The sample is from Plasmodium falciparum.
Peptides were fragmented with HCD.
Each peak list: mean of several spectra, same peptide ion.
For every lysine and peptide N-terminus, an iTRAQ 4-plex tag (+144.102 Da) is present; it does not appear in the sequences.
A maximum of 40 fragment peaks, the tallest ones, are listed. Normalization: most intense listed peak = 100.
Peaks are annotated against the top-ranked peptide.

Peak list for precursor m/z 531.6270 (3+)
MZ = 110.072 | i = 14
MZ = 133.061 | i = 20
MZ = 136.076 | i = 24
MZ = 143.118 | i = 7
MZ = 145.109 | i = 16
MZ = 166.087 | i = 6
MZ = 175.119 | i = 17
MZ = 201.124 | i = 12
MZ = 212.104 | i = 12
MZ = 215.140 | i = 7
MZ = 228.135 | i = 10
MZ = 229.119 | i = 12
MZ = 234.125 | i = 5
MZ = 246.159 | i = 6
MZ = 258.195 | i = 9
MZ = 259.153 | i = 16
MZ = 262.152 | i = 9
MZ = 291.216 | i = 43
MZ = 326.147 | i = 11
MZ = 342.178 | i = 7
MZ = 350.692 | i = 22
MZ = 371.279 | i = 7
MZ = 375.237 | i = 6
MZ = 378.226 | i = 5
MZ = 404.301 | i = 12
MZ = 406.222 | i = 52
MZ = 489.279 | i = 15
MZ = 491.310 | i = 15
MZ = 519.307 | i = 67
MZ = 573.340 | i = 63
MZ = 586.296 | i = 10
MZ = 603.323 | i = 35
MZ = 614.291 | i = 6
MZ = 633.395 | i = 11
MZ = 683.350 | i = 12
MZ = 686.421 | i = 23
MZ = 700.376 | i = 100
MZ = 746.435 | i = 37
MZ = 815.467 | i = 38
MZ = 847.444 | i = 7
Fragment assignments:
| m/z | ion |
|---|---|
| 175.119 | y1 +R |
| 262.152 | y2 +S |
| 375.237 | y3 +L |
| 489.279 | y4 +N |
| 603.323 | y5 +N |
| 700.376 | y6 +P |
| 350.692 | y6^2 |
| 847.444 | y7 +F |
| 259.153 | b1 +N |
| 406.222 | b2 +F |
| 519.307 | b3 +I |
| 746.435 | b5 +LN |
| 586.296 | y5-NH3 |
| 683.350 | y6-NH3 |
| 342.178 | y6-NH3^2 |
| 378.226 | a2 |
| 491.310 | a3 |
| 201.124 | internal LS |
| 212.104 | internal PN |
| 228.135 | internal LN |
| 326.147 | internal PNN |
| 145.109 | tag ion |
Call: NFILNFPNNLSR - 0.99
Modified residues: only the fixed ones
Chemical formula: C70[13C]3H113N20[15N]O19
Intensity explained: 61%
Order taken from the database: L4-N5